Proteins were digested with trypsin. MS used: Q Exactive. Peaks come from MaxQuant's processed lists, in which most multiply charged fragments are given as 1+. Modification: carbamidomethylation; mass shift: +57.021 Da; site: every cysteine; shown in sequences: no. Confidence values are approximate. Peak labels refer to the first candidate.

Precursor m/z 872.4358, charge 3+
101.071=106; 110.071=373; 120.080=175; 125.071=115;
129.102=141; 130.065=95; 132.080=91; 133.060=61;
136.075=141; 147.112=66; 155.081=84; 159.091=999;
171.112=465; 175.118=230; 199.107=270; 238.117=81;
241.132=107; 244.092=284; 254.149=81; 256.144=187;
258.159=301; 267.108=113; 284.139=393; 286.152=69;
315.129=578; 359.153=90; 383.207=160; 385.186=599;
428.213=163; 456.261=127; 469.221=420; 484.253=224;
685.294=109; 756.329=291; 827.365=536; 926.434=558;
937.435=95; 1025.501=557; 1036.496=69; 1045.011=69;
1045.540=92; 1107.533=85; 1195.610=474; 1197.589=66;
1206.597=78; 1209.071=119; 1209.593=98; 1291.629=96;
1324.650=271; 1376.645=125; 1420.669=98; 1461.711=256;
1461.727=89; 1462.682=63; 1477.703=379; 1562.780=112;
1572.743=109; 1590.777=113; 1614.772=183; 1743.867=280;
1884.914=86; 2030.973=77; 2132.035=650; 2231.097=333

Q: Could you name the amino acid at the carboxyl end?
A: That is arginine (R).

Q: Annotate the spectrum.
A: y1 +R (175.118) | y3 +YM (469.221) | y5 +TD (685.294) | y6 +A (756.329) | y7 +A (827.365) | y8 +V (926.434) | y9 +V (1025.501) | y11 +GI (1195.610) | y12 +E (1324.650) | y13 +H (1461.711) | y18 (2030.973) | y19 +T (2132.035) | y20 +V (2231.097) | b2 +TP (199.107) | b3 +W (385.186) | b4 +V (484.253) | b11 (1291.629) | b12 +E (1420.669) | b13 +G (1477.703) | b14 +I (1590.777) | y14-NH3 (1572.743) | y17-NH3 (1884.914) | y20-NH3 2+ (1107.533) | a2 (171.112) | a4 (456.261) | a14 (1562.780) | internal-PW-CO (256.144) | internal-WV-CO (258.159) | internal-HE (267.108) | internal-PW (284.139) | internal-WV (286.152) | internal-TEQ (359.153) | internal-PWV (383.207) | Imm-Q (101.071) | Imm-H (110.071) | Imm-Y (136.075) | Imm-W (159.091)

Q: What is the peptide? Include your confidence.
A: TPWVTEQLAQHEGIVVAATDYMR, probability 99%

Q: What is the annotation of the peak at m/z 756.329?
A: The signal at m/z 756.329 corresponds to y6, namely the last 6 residues (ATDYMR), charge 1+.

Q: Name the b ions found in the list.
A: b2, b3, b4, b11, b12, b13 and b14.

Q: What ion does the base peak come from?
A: At m/z 159.091 the ion is Imm-W, which denotes the immonium ion of tryptophan.